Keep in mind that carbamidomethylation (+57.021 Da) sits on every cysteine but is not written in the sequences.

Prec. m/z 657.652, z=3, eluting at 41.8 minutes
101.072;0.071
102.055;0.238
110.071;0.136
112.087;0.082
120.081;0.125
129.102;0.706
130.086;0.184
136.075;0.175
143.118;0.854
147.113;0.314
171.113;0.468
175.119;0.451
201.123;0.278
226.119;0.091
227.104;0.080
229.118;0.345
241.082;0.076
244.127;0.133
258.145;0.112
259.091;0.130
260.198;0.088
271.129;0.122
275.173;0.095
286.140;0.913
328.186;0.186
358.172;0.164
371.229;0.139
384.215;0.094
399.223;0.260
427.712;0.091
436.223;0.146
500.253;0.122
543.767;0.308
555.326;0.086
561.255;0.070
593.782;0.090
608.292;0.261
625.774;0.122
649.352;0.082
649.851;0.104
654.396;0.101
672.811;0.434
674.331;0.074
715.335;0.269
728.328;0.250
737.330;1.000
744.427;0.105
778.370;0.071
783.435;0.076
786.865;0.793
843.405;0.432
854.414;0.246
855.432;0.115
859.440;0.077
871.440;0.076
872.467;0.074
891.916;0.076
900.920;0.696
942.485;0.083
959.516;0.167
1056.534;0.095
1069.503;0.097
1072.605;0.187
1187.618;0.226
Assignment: AVDLVEEESGAPGEEQRR [0.99]
Chemical formula: C80H131N25O33; Bonds covered: 10 of 17; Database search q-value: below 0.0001; Source protein: Pre-mRNA-splicing factor ATP-dependent RNA helicase DHX16 (DHX16, O60231); Position in protein: 311-328; Protein's organism: Homo sapiens
Fragment annotation:
101.07 Imm-Q
102.06 Imm-E
112.09 Imm-R-NH3
143.12 a2
171.11 b2
175.12 y1
201.12 int. DL-CO
226.12 int. GAP
229.12 int. DL
241.08 int. EE-H2O
258.15 a3
259.09 int. EE
286.14 b3
328.19 int. VDL
371.23 a4
399.22 b4
427.71 y7-NH3^2+
436.22 y7^2+
500.25 y9^2+
543.77 y10^2+
608.29 y11^2+
672.81 y12^2+
728.33 y13-H2O^2+
737.33 y13^2+
786.87 y14^2+
843.41 y15^2+
854.41 y7-NH3
871.44 y7
891.92 y16-H2O^2+
900.92 y16^2+
1069.50 y10-NH3

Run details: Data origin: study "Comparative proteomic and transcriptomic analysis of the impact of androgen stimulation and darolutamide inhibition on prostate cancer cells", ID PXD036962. organism=Homo sapiens. Sample details: strain: VCaP; material: prostate cancer cell line. The digestion used trypsin. Instrument: Q Exactive Plus; fragmentation: HCD.